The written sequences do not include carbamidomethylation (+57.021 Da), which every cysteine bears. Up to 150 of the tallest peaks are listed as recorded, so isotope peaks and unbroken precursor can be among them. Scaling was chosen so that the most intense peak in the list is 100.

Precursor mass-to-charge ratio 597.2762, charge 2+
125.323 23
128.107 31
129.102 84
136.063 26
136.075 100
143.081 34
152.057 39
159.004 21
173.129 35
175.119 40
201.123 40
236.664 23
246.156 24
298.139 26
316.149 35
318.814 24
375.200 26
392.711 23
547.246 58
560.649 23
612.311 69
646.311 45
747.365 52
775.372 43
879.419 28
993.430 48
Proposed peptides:
  VTDMTVGDEAR (confidence 99%)
Chemical formula: C47H80N14O20S | Calculated mass: 1192.5394 Da | Intensity explained: 42% | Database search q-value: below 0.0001 | Protein match: DUF5666 domain-containing protein (Rmet_1705, Q1LMP0) | Observed mass: 1192.538 Da
Annotated peaks: {"173.129": "a2", "175.119": "y1", "201.123": "b2", "246.156": "y2", "298.139": "b3-H2O", "316.149": "b3", "375.200": "y3", "547.246": "y5", "646.311": "y6", "747.365": "y7", "993.430": "y9"}

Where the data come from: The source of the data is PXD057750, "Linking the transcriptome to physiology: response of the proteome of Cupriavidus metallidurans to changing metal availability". Species sampled: Cupriavidus metallidurans CH34. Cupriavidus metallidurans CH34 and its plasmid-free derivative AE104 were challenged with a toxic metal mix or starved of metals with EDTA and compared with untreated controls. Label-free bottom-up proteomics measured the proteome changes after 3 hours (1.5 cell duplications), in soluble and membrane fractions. Sample details: medium: Tris-buffered mineral salt medium with sodium gluconate. Enzyme used for proteolysis: trypsin. For these measurements the instrument was Orbitrap Exploris 480 and fragmentation was done by HCD.